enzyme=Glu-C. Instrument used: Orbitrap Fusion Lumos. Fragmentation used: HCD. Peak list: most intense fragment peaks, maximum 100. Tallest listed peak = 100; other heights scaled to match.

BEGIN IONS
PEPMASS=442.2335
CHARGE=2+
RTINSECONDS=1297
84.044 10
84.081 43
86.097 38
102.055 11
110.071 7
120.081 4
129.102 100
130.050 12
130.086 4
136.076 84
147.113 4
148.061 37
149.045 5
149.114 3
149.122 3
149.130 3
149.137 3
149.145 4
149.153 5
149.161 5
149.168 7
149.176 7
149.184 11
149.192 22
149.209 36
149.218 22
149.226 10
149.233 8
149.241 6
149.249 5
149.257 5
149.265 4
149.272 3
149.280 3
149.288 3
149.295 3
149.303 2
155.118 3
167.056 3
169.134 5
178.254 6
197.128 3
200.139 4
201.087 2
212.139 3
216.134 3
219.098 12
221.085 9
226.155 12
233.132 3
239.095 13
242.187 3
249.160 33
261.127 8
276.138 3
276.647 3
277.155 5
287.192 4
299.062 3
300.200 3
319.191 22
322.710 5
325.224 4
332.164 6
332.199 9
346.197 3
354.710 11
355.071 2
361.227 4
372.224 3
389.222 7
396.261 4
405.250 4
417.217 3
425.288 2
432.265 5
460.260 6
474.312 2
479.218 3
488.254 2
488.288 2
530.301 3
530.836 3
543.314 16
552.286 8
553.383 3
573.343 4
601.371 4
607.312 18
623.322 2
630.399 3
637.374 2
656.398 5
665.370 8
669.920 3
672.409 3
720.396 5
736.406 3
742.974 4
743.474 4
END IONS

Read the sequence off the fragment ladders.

Taking the precursor at m/z 442.2335 with its charge of 2+, we get a neutral mass of 882.452 Da.

The y-ion series, read from the C-terminus, with a start of 19.018 (water plus a proton):
y1 148.061: +129.043 = E
y2 219.098: +71.037 = A
y4 479.218: +260.120 = a gap, perhaps L/I + M(+15.99), or P + Y
y5 607.312: +128.094 = K
y6 720.396: +113.084 = L/I
What remains between the final y ion and the whole peptide (MH+)? 163.06 = Y

The b ions, taken from the N-terminus, build up from a proton (1.007):
b2 277.155: +276.148 = a gap, perhaps L/I + Y
b3 405.250: +128.095 = K
b4 552.286: +147.036 = M(+15.99)
b5 665.370: +113.084 = L/I
b6 736.406: +71.036 = A
From the final b ion to the whole peptide (MH+ minus water): 129.04 = E

YLKM(+15.99)LAE is the matched peptide, and its calculated mass is 882.452 Da. Telling L from I takes more than these masses.

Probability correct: 0.99
Matched peaks:
- y1, 148.06
- y2, 219.10
- y4, 479.22
- y5, 607.31
- y6, 720.40
- b2, 277.16
- b3, 405.25
- b4, 552.29
- b4²⁺, 276.65
- b5, 665.37
- b6, 736.41
- y1-H2O, 130.05
- y2-H2O, 201.09
- y5-CH4SO, 543.31
- y6-CH4SO, 656.40
- b4-CH4SO, 488.29
- b5-CH4SO, 601.37
- b6-CH4SO, 672.41
- a2, 249.16
- a5, 637.37
- internal-M(+15.99)LA, 332.16
- internal-LKM(+15.99), 389.22
- internal-KM(+15.99)LA, 460.26
- imm(E-H2O), 84.04
- imm(K-NH3), 84.08
- imm(L/I), 86.10
- imm(E), 102.06
- imm(Y), 136.08